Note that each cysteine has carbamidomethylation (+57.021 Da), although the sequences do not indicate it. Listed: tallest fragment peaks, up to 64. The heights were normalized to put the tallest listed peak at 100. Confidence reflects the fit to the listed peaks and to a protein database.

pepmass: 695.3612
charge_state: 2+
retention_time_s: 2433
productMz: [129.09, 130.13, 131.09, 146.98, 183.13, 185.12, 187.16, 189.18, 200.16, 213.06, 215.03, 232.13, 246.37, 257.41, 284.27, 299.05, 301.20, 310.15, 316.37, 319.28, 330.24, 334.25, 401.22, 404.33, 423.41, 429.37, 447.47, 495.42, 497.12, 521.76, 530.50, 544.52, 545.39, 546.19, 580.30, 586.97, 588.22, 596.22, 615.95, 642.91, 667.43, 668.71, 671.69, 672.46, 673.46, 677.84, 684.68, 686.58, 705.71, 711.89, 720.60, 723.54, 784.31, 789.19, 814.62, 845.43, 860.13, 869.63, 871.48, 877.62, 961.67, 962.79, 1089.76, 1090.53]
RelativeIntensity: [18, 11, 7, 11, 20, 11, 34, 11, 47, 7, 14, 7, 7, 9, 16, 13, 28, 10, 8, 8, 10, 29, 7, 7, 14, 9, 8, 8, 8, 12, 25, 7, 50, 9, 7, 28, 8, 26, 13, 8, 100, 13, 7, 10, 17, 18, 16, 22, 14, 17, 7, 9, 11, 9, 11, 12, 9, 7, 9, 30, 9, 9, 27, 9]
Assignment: AQTPDPIPGGSPPR - 0.90
Calculated monoisotopic mass: 1388.7048 Da
Measured neutral mass: 1388.708 Da
Annotated peaks:
y7: 667.43
y11(2+): 545.39
b2: 200.16
y9: 877.62
y7(2+): 334.25
b3: 301.20
y11: 1089.76
precursor-H2O(2+): 686.58
b2-NH3: 183.13
b3-NH3: 284.27
b7: 723.54
y10(2+): 497.12

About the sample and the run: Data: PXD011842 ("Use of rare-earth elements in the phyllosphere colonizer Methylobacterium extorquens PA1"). The sample comes from Methylorubrum extorquens PA1. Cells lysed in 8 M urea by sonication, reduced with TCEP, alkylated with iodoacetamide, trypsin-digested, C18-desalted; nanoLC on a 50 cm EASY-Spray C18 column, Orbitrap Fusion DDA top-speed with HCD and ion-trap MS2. The digestion used trypsin. The mass spectrometer used was Orbitrap Fusion, with HCD as the fragmentation method. The fragment scans are low resolution (about ±0.5 m/z).